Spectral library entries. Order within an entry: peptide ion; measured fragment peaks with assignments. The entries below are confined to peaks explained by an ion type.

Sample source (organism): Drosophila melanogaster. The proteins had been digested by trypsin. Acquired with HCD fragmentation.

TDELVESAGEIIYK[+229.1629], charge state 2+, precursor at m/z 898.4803
102.055=1370 <immonium E>
136.076=734 <immonium Y>
185.165=1038 <internal-LV-CO>
187.072=1104 <internal-GE>
189.087=2556 <a2+>
199.071=1493 <b2-H2O+>
201.124=881 <internal-VE-CO>
213.160=593 <internal-LV>
215.139=1388 <internal-EL-CO>
216.098=421 <internal-SAG>
217.082=10000 <b2+>
229.118=997 <internal-VE>
230.170=7534 <whole tag>
243.134=1639 <internal-EL>
245.077=3801 <internal-DE>
258.109=648 <internal-AGE>
298.140=685 <internal-VES-H2O>
300.155=855 <internal-GEI>
316.150=506 <internal-VES>
318.129=577 <a3+>
328.114=886 <b3-H2O+>
345.140=501 <internal-ESAG>
346.124=8130 <b3+>
358.161=1177 <internal-DEL>
376.275=3269 <y1+>
431.214=433 <a4+>
441.198=508 <b4-H2O+>
459.208=1029 <b4+>
539.339=5015 <y2+>
652.423=2277 <y3+>
765.507=791 <y4+>
951.572=831 <y6+>
Confidence in the match: confident, 99%